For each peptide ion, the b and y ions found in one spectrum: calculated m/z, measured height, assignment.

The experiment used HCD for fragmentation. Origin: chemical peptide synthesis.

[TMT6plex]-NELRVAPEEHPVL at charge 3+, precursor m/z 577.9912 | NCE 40
132.102 [3] [y1] 231.170 [9] [y2] 328.223 [12] [y3]
344.213 [5] [b1] 371.724 [8] [b4^2] 421.258 [3] [b5^2]
456.777 [10] [b6^2] 473.256 [14] [b2] 505.303 [3] [b7^2]
569.825 [50] [b8^2] 586.340 [2] [b3] 634.346 [100] [b9^2]
702.875 [22] [b10^2] 742.441 [2] [b4] 912.546 [3] [b6]
1138.642 [6] [b8] 1267.684 [12] [b9]

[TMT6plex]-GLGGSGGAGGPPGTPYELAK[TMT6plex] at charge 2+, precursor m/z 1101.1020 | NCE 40
287.192 [33] [b1] 376.276 [55] [y1] 400.276 [25] [b2]
447.313 [37] [y2] 457.297 [17] [b3] 514.319 [15] [b4]
560.397 [36] [y3] 601.351 [15] [b5] 651.369 [7] [y10^2]
658.372 [15] [b6] 689.440 [18] [y4] 715.394 [38] [b7]
786.431 [31] [b8] 843.452 [46] [b9] 844.446 [9] [y16^2]
852.503 [4] [y5] 900.474 [100] [b10] 901.468 [19] [y18^2]
949.556 [66] [y6] 997.526 [9] [b11] 1050.603 [7] [y7]
1107.625 [7] [y8] 1151.601 [14] [b13] 1204.677 [17] [y9]
1252.648 [20] [b14] 1301.730 [17] [y10] 1358.752 [5] [y11]
1415.773 [5] [y12] 1641.807 [5] [b17]

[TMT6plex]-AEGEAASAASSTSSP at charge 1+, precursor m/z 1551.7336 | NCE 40
301.207 [34] [b1] 430.250 [36] [b2] 487.271 [20] [b3]
616.314 [100] [b4] 687.351 [66] [b5] 758.388 [47] [b6]
845.420 [44] [b7] 916.457 [14] [b8] 987.494 [11] [b9]

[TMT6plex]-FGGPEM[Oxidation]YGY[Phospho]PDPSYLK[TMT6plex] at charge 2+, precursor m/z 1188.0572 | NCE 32
376.276 [24] [y1] 377.239 [10] [b1] 434.260 [7] [b2]
489.360 [11] [y2] 491.282 [9] [b3] 588.334 [1] [b4]
652.423 [7] [y3] 717.377 [11] [b5] 739.455 [2] [y4]
836.508 [100] [y5] 864.412 [5] [b6] 1027.476 [4] [b7]
1048.588 [17] [y7] 1084.497 [2] [b8] 1291.617 [1] [y8]
1327.527 [6] [b9] 1348.639 [3] [y9] 1511.702 [2] [y10]
1539.606 [15] [b11]

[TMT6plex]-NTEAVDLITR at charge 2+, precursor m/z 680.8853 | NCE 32
175.119 [33] [y1] 276.167 [4] [y2] 344.213 [17] [b1]
445.261 [8] [b2] 502.335 [92] [y4] 574.303 [17] [b3]
617.362 [8] [y5] 645.341 [21] [b4] 716.430 [4] [y6]
744.409 [12] [b5] 787.467 [17] [y7] 859.436 [100] [b6]
916.510 [8] [y8] 972.520 [29] [b7] 1017.557 [17] [y9]
1085.604 [12] [b8] 1186.652 [8] [b9]

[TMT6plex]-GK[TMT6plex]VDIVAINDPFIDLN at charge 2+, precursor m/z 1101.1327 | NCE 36
474.256 [2] [y4] 627.913 [25] [b8^2] 644.450 [5] [b2]
684.934 [17] [b9^2] 718.377 [2] [y6] 742.448 [100] [b10^2]
743.518 [2] [b3] 790.974 [9] [b11^2] 858.545 [24] [b4]
864.508 [10] [b12^2] 971.629 [12] [b5] 978.564 [5] [b14^2]
1070.697 [14] [b6] 1141.734 [14] [b7] 1254.819 [5] [b8]
1368.861 [4] [b9] 1483.888 [5] [b10]

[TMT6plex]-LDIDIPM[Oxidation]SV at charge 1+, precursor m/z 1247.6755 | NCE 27
343.254 [3] [b1] 449.206 [11] [y4] 458.281 [9] [b2]
562.291 [2] [y5] 571.365 [8] [b3] 686.392 [57] [b4]
799.476 [100] [b5] 896.529 [2] [b6] 1043.564 [2] [b7]
1130.596 [2] [b8]

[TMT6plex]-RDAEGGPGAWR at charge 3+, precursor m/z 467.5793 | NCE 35
175.119 [67] [y1] 193.639 [8] [b1^2] 251.153 [73] [b2^2]
286.671 [9] [b3^2] 293.658 [90] [y5^2] 322.169 [10] [y6^2]
351.193 [41] [b4^2] 361.198 [13] [y2] 379.703 [15] [b5^2]
386.271 [2] [b1] 408.214 [33] [b6^2] 432.235 [12] [y3]
456.740 [10] [b7^2] 485.251 [100] [b8^2] 489.257 [65] [y4]
501.298 [3] [b2] 520.770 [97] [b9^2] 572.335 [1] [b3]
586.310 [41] [y5] 613.809 [18] [b10^2] 643.331 [14] [y6]
700.353 [43] [y7] 758.399 [3] [b5] 815.421 [7] [b6]
829.395 [6] [y8] 900.432 [14] [y9] 969.495 [3] [b8]
1015.459 [3] [y10] 1040.532 [6] [b9]

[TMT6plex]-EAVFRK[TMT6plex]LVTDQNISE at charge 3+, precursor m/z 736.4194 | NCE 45
148.060 [84] [y1] 235.092 [69] [y2] 359.213 [60] [b1]
416.748 [16] [b5^2] 430.250 [67] [b2] 529.318 [71] [b3]
595.377 [11] [b6^2] 651.919 [22] [b7^2] 676.387 [22] [b4]
701.453 [13] [b8^2] 751.977 [13] [b9^2] 809.490 [100] [b10^2]
832.488 [18] [b5] 873.519 [16] [b11^2] 930.541 [13] [b12^2]

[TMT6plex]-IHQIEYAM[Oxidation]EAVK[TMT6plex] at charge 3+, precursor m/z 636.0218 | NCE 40
240.660 [8] [b2^2] 304.690 [100] [b3^2] 343.254 [29] [b1]
361.232 [27] [b4^2] 376.276 [76] [y1] 425.753 [70] [b5^2]
475.344 [51] [y2] 480.313 [76] [b2] 507.285 [20] [b6^2]
542.803 [7] [b7^2] 546.381 [43] [y3] 608.372 [58] [b3]
616.321 [1] [b8^2] 675.424 [28] [y4] 721.456 [17] [b4]
850.498 [28] [b5] 893.496 [1] [y6] 1013.562 [6] [b6]
1084.599 [4] [b7]